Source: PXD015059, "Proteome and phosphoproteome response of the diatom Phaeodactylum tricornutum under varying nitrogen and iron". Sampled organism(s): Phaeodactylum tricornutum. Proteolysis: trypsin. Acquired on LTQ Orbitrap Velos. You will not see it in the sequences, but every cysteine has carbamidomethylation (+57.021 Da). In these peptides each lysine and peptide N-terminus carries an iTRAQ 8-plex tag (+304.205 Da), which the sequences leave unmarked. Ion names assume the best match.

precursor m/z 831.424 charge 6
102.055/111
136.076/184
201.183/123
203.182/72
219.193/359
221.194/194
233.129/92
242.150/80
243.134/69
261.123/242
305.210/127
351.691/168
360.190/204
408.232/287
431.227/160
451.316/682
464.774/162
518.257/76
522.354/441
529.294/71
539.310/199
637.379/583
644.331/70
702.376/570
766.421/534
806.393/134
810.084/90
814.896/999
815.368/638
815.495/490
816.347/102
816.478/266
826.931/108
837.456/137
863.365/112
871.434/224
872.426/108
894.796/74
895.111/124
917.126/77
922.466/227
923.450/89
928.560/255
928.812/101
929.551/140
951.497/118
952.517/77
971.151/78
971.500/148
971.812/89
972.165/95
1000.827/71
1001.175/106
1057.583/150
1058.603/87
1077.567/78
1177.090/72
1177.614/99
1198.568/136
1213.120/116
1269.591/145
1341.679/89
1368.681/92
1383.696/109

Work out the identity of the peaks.
- y1 +K, 451.316
- y2 +A, 522.354
- y3 +D, 637.379
- y4 +E, 766.421
- y5 +A, 837.456
- y6 +N, 951.497
- y8 +SC, 1198.568
- y9 +A, 1269.591
- y10 +V, 1368.681
- y12++ +PY, 814.896
- y13++ +L, 871.434
- b2 +YA, 539.310
- b3 +Y, 702.376
- b5 +II, 928.560
- b6 +E, 1057.583
- b13++, 1077.567
- b15++ +AE, 1177.614
- b16++ +A, 1213.120
- b19++ +EGA, 1341.679
- y12-NH3++, 806.393
- b20-NH3++, 1383.696
- internal PY-CO, 233.129
- internal AAV, 242.150
- internal IE, 243.134
- internal PY, 261.123
- internal PYV, 360.190
- internal PYVA, 431.227
- internal PYVAS, 518.257
- imm(E), 102.055
- imm(Y), 136.076
- tag ion, 305.210

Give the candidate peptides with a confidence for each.
YAYIIEN[+0.9840]DGFTEKAEAEGATFAAAVLPYVASCNAEDAK
How sure: good

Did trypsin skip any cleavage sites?
Missed cleavage count: 1; located after K13.

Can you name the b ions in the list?
b2, b3, b5, b6, b13, b15, b16 and b19.

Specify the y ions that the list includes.
y1, y2, y3, y4, y5, y6, y8, y9, y10, y12 and y13.